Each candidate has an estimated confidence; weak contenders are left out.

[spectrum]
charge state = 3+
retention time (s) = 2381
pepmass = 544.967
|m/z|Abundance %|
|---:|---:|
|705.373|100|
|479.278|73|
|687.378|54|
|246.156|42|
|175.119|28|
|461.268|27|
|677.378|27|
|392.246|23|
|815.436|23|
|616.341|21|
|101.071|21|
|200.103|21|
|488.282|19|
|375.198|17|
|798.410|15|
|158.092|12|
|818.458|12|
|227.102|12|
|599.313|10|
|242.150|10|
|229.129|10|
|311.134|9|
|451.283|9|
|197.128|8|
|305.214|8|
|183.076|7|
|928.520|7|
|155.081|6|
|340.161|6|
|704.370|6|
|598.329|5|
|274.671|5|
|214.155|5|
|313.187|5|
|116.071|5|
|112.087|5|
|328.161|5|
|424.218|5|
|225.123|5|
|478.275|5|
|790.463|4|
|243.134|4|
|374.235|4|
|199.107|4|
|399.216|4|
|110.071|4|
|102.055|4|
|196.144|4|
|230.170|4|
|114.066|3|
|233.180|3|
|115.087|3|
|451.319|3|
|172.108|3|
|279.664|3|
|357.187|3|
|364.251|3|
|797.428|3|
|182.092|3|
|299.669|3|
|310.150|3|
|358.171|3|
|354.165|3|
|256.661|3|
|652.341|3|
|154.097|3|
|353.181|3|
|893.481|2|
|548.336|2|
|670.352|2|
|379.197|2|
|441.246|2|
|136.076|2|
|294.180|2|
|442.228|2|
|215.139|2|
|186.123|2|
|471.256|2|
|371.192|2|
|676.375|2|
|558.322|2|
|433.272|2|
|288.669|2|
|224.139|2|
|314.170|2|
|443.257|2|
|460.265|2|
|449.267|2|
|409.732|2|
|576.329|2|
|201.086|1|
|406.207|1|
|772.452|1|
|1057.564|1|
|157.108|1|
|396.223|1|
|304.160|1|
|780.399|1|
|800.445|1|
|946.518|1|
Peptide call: (+304.21)-SSPELQAQIEAR, probability 0.99
Calculated monoisotopic mass: 1631.8803 Da
Explained intensity: 84%
Bonds covered: 11 of 11
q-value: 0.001
Termini: one end was not made by the enzyme
Stretches of unproven order: none
Peak labels:
mz,ion
175.119,y(1)
246.156,y(2)
375.198,y(3)
488.282,y(4)
616.341,y(5)
687.378,y(6)
815.436,y(7)
928.520,y(8)
1057.564,y(9)
392.246,b(1)
479.278,b(2)
576.329,b(3)
705.373,b(4)
818.458,b(5)
946.518,b(6)
157.108,y(1)-18
158.092,y(1)-17
229.129,y(2)-17
357.187,y(3)-18
358.171,y(3)-17
471.256,y(4)-17
598.329,y(5)-18
599.313,y(5)-17
299.669,y(5)-18^2+
670.352,y(6)-17
797.428,y(7)-18
798.410,y(7)-17
399.216,y(7)-18^2+
461.268,b(2)-18
558.322,b(3)-18
800.445,b(5)-18
364.251,a(1)
451.283,a(2)
548.336,a(3)
677.378,a(4)
790.463,a(5)
172.108,internal-QA-28
183.076,internal-EA-18
199.107,internal-PE-28
200.103,internal-QA
201.086,internal-EA
214.155,internal-LQ-28
215.139,internal-EL-28
225.123,internal-EL-18
227.102,internal-PE
242.150,internal-LQ
243.134,internal-EL
313.187,internal-LQA
314.170,internal-IEA
328.161,internal-QAQ
353.181,internal-ELQ-18
371.192,internal-ELQ
441.246,internal-LQAQ
442.228,internal-ELQA
101.071,immonium Q
102.055,immonium E
112.087,immonium R-17
305.214,tag ion

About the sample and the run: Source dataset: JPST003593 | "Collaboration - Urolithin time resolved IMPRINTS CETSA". Material from Homo sapiens was analysed. Sample conditions: strain: HEK293; material: cells; fraction: 2. Proteins were digested with trypsin. Instrument = Q Exactive; fragmentation = HCD.